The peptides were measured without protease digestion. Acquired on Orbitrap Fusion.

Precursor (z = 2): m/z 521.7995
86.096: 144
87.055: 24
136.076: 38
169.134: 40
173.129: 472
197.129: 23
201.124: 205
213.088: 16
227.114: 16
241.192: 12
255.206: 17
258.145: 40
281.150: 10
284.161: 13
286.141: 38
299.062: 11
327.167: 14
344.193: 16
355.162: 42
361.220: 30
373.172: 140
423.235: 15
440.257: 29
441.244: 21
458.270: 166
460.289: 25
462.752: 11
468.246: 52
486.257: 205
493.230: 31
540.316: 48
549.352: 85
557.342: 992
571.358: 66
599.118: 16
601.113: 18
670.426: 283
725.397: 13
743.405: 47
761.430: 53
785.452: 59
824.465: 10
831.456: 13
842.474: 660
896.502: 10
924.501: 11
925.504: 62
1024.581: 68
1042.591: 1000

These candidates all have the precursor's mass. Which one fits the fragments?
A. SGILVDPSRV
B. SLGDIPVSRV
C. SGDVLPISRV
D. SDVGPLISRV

B

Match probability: 0.99
Peak labels: L/I immonium at 86.096, internal PV-CO at 169.134, a2 at 173.129, internal PV at 197.129, b2 at 201.124, b3 at 258.145, internal PVS at 284.161, internal LGD at 286.141, y3-NH3 at 344.193, b4-H2O at 355.162, y3 at 361.220, b4 at 373.172, y4 at 460.289, b5-H2O at 468.246, b5 at 486.257, y5-NH3 at 540.316, y5 at 557.342, y6 at 670.426, y7 at 785.452, y8-H2O at 824.465, y8 at 842.474, b9 at 925.504, p at 1042.591
Likely co-fragmented peptide: RVPPVPDYV [z=2] - y2 at 281.150, y4 at 493.230, b5 at 549.352, b7 at 761.430, b8 at 924.501